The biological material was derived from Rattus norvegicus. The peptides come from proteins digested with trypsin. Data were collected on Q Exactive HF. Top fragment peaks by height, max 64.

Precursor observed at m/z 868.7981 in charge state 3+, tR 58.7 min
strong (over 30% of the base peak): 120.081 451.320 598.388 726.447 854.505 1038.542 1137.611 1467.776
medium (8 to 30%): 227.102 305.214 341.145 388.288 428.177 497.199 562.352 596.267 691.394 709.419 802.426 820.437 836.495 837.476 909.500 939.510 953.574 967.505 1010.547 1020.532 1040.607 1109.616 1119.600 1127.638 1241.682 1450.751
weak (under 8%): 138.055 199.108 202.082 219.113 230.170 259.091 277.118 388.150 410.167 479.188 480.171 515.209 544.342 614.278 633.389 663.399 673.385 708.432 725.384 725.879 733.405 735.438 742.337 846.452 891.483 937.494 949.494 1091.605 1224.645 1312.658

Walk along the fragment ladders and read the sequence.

The precursor m/z of 868.7981 at charge 3+ translates to a neutral mass of 2603.372 Da.

Take water plus a proton (19.018) as the start and read the y series from the C-terminus:
y1 451.320: +432.302 = K(+304.21)
y2 598.388: +147.068 = F
y3 726.447: +128.059 = Q
y4 854.505: +128.058 = Q
y5 953.574: +99.069 = V
y6 1040.607: +87.033 = S
y7 1127.638: +87.031 = S
y8 1241.682: +114.044 = N
y10 1467.776: +226.094 = a gap, perhaps E + P
From: last y ion; to: whole peptide (MH+); difference: 1136.60 = an open gap

b series, N-terminal end first, starting from the mass of a proton (1.007):
b2 562.352: +561.345 = a gap, perhaps E + K(+304.21)
b3 691.394: +129.042 = E
b4 820.437: +129.043 = E
b5 967.505: +147.068 = F
b6 1038.542: +71.037 = A
b7 1137.611: +99.069 = V

Reading, N- to C-terminus: {561.345}EEFAV{226.094}NSSVQQFK[+304.2071] (unresolved stretches are given as masses).

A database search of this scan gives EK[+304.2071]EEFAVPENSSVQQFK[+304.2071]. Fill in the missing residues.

561.345 Da is EK[+304.2071], whose residues add up to 561.345.
226.094 Da is PE, whose residues add up to 226.095.
Whole peptide: calculated 2603.373 Da, measured 2603.372.

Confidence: very high, 99%
Peak labels:
ion	m/z
b7	1137.611
b6	1038.542
y2	598.388
y10	1467.776
y4	854.505
y1	451.320
y3	726.447
imm F	120.081
b5	967.505
b4	820.437
b3	691.394
b2	562.352
y4-NH3	837.476
a7	1109.616
internal PEN	341.145
a6	1010.547
y5	953.574
internal PE	227.102
y4-H2O	836.495
y3-NH3	709.419
y6	1040.607
b4-H2O	802.426
b7-H2O	1119.600
b6-H2O	1020.532
internal PENS	428.177
a5	939.510
whole tag	305.214
y7	1127.638
y8	1241.682
y10-NH3	1450.751
b2-H2O	544.342
y10-NH3^2	725.879
b5-H2O	949.494
b3-H2O	673.385
internal PE-CO	199.108
internal EE	259.091
internal PENSS	515.209
internal FA	219.113
a3	663.399
y8-NH3	1224.645
internal EF	277.118
internal PENSSV	614.278
y10-H2O^2	725.384
internal NS	202.082
y3-H2O	708.432